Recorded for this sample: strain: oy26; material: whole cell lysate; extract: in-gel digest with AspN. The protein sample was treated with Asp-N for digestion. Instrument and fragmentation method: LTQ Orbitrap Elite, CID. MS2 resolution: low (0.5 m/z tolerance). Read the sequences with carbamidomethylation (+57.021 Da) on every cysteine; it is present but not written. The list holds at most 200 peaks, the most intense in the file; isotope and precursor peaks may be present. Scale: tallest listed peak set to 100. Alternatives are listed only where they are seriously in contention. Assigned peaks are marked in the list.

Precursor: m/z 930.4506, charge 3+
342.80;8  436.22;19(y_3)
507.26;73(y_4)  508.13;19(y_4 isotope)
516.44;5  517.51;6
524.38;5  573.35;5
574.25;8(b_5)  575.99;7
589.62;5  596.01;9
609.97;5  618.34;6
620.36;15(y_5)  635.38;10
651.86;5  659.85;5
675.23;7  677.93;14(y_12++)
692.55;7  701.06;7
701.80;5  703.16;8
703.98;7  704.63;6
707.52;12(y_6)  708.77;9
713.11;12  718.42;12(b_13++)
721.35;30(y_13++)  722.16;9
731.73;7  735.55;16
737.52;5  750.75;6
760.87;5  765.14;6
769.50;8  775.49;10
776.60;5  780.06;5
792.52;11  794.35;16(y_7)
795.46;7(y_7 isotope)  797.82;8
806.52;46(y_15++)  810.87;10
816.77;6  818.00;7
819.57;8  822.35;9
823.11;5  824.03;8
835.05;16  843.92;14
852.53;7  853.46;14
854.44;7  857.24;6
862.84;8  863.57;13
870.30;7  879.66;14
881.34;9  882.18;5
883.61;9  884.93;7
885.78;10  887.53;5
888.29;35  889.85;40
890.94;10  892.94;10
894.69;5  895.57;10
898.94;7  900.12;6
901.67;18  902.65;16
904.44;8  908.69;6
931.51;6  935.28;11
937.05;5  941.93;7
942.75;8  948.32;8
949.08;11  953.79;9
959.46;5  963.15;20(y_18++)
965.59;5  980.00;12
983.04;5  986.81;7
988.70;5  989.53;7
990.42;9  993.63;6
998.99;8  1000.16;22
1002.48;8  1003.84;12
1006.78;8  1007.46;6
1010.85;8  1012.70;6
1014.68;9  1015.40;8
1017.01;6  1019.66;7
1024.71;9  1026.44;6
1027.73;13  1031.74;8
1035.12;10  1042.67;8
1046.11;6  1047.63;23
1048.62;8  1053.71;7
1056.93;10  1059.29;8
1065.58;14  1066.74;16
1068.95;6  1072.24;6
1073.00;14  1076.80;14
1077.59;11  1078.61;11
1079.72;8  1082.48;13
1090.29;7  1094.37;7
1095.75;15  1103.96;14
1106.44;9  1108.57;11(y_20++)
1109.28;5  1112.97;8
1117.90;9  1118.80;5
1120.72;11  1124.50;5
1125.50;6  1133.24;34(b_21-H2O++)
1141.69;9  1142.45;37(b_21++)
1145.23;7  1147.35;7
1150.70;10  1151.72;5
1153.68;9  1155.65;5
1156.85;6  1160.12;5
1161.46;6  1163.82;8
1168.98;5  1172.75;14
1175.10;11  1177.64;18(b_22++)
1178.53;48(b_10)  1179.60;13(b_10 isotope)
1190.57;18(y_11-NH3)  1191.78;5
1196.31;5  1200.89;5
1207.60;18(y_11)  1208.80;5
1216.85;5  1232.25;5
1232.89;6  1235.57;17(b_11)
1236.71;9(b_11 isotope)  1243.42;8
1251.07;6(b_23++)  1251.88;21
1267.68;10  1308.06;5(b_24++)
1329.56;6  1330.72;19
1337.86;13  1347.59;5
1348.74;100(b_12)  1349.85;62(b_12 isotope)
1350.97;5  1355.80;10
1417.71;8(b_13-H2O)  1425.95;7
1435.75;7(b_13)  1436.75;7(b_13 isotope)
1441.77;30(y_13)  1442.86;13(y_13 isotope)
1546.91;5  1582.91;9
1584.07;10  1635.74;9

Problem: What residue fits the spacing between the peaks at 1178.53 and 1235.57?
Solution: The spacing comes out at 57.04. That corresponds to glycine (G), residue mass 57.02.

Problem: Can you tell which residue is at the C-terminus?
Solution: R (arginine).

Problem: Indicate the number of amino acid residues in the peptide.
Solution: The peptide has 25 residues.

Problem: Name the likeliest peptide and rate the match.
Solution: [+42.0106]-ADSEEYKTVIGISFGNQNSSIAFNR
Estimated confidence: 0.98
Competing matches: none found

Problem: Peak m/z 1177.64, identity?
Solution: m/z 1177.64 corresponds to b_22++, i.e. the first 22 residues (ADSEEYKTVIGISFGNQNSSIA), charge 2+.

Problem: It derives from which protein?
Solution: Heat shock protein 70 homolog C57A7.12 (SPAC57A7.12, P87142), residues 18 to 42 (not unique: other genes encoding it, 1).

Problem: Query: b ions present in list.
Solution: b5, b10, b11, b12, b13, b21, b22, b23 and b24.